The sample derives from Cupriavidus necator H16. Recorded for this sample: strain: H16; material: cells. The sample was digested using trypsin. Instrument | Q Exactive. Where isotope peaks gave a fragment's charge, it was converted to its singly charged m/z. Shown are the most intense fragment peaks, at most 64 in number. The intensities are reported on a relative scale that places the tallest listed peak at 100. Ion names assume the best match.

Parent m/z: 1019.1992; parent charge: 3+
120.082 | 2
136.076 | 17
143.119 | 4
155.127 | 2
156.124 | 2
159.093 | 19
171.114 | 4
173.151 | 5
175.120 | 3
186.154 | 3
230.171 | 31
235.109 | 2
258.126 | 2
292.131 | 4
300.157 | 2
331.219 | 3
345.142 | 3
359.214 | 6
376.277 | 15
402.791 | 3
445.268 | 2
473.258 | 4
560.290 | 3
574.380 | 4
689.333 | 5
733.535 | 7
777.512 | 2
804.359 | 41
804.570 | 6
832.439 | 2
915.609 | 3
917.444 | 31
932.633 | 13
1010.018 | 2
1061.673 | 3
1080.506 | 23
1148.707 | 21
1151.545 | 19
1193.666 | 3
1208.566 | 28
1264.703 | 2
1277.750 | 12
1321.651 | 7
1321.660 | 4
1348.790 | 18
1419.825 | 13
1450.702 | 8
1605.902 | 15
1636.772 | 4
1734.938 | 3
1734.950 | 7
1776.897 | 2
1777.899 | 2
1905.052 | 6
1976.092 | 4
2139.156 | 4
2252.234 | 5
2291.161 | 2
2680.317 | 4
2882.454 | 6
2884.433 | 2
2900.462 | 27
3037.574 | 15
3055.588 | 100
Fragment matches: y(1) +K(+229.16) 376.277; y(2) +K(+229.16) 733.535; y(3) +A 804.570; y(3)(2+) 402.791; y(4) +Q 932.633; y(5) +E 1061.673; y(6) +S 1148.707; y(7) +E 1277.750; y(8) +A 1348.790; y(9) +A 1419.825; y(10) +W 1605.902; y(11) +E 1734.938; y(13) +GI 1905.052; y(14) +A 1976.092; y(15) +Y 2139.156; y(16) +I 2252.234; b(1) +(+229.16)-E 359.214; b(2) +N 473.258; b(3) +S 560.290; b(4) +E 689.333; b(5) +D 804.359; b(6) +I 917.444; b(7) +Y 1080.506; b(8) +A 1151.545; b(9) +G 1208.566; b(10) +I 1321.651; b(11) +E 1450.702; b(12) +W 1636.772; b(20) 2680.317; y(4)-NH3 915.609; a(1) 331.219; parent 3055.588; internal GI-CO 143.119; internal GI 171.114; internal YA 235.109; internal WA 258.126; internal YAG 292.131; internal GIE 300.157; internal SEQ 345.142; immonium Y 136.076; immonium W 159.093; cleaved tag 230.171
Sequences that fit:
1) (+229.16)-ENSEDIYAGIEWAAESEQAK(+229.16)K(+229.16) [99%]
Modified residues: a TMT 6/10/11-plex tag on the N-terminus, a TMT 6/10/11-plex tag on K20 and a TMT 6/10/11-plex tag on K21
Molecular formula: C126[13C]12H214N29[15N]3O45
Monoisotopic mass: 3054.5754 Da
Precursor mass error: +0.1 ppm
Share of listed intensity explained: 84%
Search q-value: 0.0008
From protein: Isocitrate dehydrogenase [NADP] (icd1, Q0K790)
Taxon: Cupriavidus necator
Residues whose order the peaks leave open: none